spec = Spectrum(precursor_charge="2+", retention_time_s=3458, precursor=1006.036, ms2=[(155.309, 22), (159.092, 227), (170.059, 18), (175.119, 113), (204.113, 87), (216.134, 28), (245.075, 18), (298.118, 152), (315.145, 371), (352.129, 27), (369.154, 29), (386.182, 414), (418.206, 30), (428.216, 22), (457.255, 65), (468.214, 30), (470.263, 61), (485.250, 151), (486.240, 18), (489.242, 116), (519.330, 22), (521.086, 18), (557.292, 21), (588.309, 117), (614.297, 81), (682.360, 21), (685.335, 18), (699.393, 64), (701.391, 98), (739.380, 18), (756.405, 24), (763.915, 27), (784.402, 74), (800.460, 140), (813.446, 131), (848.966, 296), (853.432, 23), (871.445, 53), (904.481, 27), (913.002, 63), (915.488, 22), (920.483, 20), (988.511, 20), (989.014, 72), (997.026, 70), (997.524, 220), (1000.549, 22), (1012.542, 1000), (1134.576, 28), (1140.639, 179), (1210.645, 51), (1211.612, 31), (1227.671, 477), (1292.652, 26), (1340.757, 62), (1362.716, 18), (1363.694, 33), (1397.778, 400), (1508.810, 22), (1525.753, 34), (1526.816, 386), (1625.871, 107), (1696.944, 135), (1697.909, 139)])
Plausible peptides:
1) WQAVEGLSKPDVIVANER 99%
Matched intensity: 88%; Backbone bonds with an ion: 16 of 17; Source protein: Cupin type-2 domain-containing protein (Pden_3794, A1B8L6); Residues: 146-163; Precursor neutral mass: 2010.057 Da; Order not fixed by the main ion series: N16-E17
Peak labels:
ion	m/z
y1	175.12
y3	418.21
y4	489.24
y5	588.31
y6	701.39
y7	800.46
y8	915.49
y9	1012.54
y10	1140.64
y11	1227.67
y12	1340.76
y13	1397.78
y13++	699.39
y14	1526.82
y14++	763.92
y15	1625.87
y15++	813.45
y16	1696.94
y16++	848.97
y17++	913.00
b2	315.15
b3	386.18
b4	485.25
b5	614.30
b7	784.40
b11	1211.61
y11-NH3	1210.65
y14-H2O	1508.81
y17-NH3++	904.48
b2-NH3	298.12
b3-NH3	369.15
b8-H2O	853.43
b12-H2O	1292.65
a4	457.26
a7	756.41
precursor-H2O++	997.03
precursor-NH3++	997.52
int SK	216.13
int QAVE	428.22
immonium W	159.09

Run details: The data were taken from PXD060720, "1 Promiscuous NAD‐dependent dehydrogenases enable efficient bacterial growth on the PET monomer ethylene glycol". Taxonomy: Paracoccus denitrificans SD1. The study asks which enzymes let Paracoccus denitrificans grow on the PET monomer ethylene glycol. Label-free whole-cell proteomics compared cells grown on ethylene glycol with cells grown on glyoxylate, and also profiled laboratory-evolved strains grown on ethylene glycol. Sample conditions: material: cells. Digested with trypsin. Spectra were recorded on Orbitrap Exploris 480 using HCD fragmentation.